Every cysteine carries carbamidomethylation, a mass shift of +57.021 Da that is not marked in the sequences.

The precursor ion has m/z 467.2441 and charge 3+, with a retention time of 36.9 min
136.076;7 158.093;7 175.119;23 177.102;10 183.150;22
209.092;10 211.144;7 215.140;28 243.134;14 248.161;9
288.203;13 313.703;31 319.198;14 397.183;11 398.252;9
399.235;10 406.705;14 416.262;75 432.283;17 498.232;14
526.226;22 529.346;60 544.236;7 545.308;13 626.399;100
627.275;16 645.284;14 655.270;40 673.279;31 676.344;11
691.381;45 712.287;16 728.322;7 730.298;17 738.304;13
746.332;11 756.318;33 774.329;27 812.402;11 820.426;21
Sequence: EEREETPIQLR (prob. 0.99)
Modified residues: none
Elemental formula: C58H98N18O22
Calculated monoisotopic mass: 1398.7103 Da
Error: +0.1 ppm
Matched intensity: 64%
Cleavages seen: 7 of 10
Order not fixed by the main ion series: E1-E4
Peak identities:
- y1-NH3, 158.093
- y1, 175.119
- internal-PI-CO, 183.150
- internal-PI, 211.144
- y2, 288.203
- y5^2, 313.703
- b3-H2O, 397.183
- y3-H2O, 398.252
- y3-NH3, 399.235
- y3, 416.262
- b4-H2O, 526.226
- y4, 529.346
- b4, 544.236
- y5, 626.399
- a5, 645.284
- b5-H2O, 655.270
- b5, 673.279
- a6, 746.332
- b6-H2O, 756.318
- b6, 774.329

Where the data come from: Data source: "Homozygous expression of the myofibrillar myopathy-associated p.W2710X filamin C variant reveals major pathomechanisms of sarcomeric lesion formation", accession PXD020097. Sample: Mus musculus. Sample details: material: soleus muscle fiber sarcoplasm, laser-microdissected; extract: tryptic digest. The proteins underwent trypsin digestion. MS instrument: Q Exactive.